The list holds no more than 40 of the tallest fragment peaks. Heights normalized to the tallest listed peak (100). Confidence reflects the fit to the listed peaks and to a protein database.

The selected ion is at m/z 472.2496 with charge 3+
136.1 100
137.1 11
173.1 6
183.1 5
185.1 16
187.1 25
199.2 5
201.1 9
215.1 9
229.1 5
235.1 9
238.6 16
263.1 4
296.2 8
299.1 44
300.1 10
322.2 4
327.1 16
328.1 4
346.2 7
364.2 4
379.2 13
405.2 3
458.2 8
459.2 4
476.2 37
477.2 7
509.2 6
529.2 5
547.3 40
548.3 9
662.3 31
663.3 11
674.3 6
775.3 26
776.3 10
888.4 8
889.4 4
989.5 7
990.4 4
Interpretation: YYVTIIDAPGHR[Label:13C(6)15N(4)]
Estimated confidence: 0.99
Formula: C59[13C]6H97N13[15N]4O18; Theoretical neutral mass: 1413.7280 Da; Matched intensity: 76%
Fragment annotation: [(136.1, "imm Y"), (299.1, "a2"), (547.3, "y5"), (476.2, "y4"), (662.3, "y6"), (775.3, "y7"), (327.1, "b2"), (238.6, "y4^2"), (185.1, "y1"), (379.2, "y3"), (663.3, "y6 13C"), (776.3, "y7 13C"), (548.3, "y5 13C"), (458.2, "y4-H2O"), (888.4, "y8"), (477.2, "y4 13C"), (989.5, "y9"), (509.2, "b4-H2O"), (529.2, "y5-H2O"), (990.4, "y9 13C"), (889.4, "y8 13C"), (322.2, "y2")]

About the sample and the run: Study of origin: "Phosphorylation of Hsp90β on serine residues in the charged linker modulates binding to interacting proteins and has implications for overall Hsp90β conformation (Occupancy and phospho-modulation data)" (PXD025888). The specimen is from Homo sapiens. Acquired on Orbitrap Fusion. Fragment m/z values are accurate only to about 0.5.